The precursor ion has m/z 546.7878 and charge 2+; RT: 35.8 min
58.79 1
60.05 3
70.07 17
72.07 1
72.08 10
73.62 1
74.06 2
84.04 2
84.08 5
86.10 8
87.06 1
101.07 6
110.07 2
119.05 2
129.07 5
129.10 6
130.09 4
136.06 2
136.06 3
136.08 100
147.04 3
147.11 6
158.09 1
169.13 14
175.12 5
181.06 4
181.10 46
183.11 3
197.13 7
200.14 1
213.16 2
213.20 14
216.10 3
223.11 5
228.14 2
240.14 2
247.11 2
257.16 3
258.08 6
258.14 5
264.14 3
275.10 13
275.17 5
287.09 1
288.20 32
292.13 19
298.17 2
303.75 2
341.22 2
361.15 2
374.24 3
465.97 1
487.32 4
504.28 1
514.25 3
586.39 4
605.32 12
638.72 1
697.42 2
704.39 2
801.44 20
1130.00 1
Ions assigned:
- P immonium, 70.07
- V immonium, 72.08
- T immonium, 74.06
- Q-NH3 immonium, 84.04
- L/I immonium, 86.10
- Q immonium, 101.07
- Y immonium, 136.08
- y1-NH3, 158.09
- int PV-CO, 169.13
- y1, 175.12
- int PV, 197.13
- a2, 264.14
- b2-NH3, 275.10
- y2, 288.20
- b2, 292.13
- int PVT, 298.17
- y4, 504.28
- int PVTTD, 514.25
- y5, 605.32
- y6, 704.39
- y7, 801.44
Best hit: YQPVTTDLR
Confidence in the match: very strong
Molecular formula: C48H77N13O16
Calculated mass: 1091.5611 Da
Precursor mass error: -0.1 ppm
Intensity explained: 62%
Protein: Phosphate-specific transport system accessory protein PhoU (FTRO_0013590, A0A3F3H1B1)
Position in protein: 70-78
Organism: Fructobacillus tropaeoli
Measured neutral mass: 1091.561 Da
Specificity: one end was not made by the enzyme
Order not fixed by the main ion series: Y1-Q2, T6-D7

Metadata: The sample was taken from Fructobacillus tropaeoli. Conditions of this sample: strain: CRL 2034; material: cell-free extract; medium: MRSf; time: 24 h growth; extract: size-exclusion chromatography selenium peak fraction, trypsin digest. Digested with trypsin. The spectra come from Q Exactive HF, and fragmentation was by HCD.